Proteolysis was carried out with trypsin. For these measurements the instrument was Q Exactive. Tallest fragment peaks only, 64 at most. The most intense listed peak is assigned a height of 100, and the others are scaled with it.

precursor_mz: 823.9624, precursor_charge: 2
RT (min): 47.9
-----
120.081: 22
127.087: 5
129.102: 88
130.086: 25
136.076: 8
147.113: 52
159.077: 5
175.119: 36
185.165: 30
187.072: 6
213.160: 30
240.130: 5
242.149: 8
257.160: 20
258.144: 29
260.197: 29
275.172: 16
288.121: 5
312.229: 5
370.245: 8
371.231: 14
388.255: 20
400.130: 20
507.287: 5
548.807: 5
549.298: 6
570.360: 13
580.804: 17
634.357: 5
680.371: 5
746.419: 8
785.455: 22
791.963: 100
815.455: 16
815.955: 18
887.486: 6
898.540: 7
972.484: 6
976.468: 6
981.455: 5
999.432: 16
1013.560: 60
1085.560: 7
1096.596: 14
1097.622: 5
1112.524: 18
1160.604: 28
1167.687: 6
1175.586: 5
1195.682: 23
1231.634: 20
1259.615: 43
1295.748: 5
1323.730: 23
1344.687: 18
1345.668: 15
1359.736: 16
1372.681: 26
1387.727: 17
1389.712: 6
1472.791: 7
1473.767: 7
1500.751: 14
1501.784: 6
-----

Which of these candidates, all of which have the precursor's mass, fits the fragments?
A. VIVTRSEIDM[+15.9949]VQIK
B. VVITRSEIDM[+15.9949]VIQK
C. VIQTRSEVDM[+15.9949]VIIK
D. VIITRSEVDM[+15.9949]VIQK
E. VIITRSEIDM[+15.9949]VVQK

Answer A: VIVTRSEIDM[+15.9949]VQIK. Count of matched b and y ions: 13 for A, 11 for B, 5 for C, 10 for D and 3 for E.

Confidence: secure
Annotation: 129.102: y1-H2O | 130.086: y1-NH3 | 147.113: y1 | 185.165: a2 | 213.160: b2 | 260.197: y2 | 312.229: b3 | 370.245: y3-H2O | 371.231: y3-NH3 | 388.255: y3 | 507.287: b9++ | 570.360: y5-CH4SO | 580.804: b10++ | 634.357: y5 | 785.455: b7 | 791.963: prec-CH4SO++ | 815.455: prec-NH3++ | 815.955: prec-NH3++ 13C | 898.540: b8 | 1013.560: b9 | 1096.596: b10-CH4SO | 1160.604: b10 | 1323.730: b12-CH4SO | 1359.736: a12 | 1387.727: b12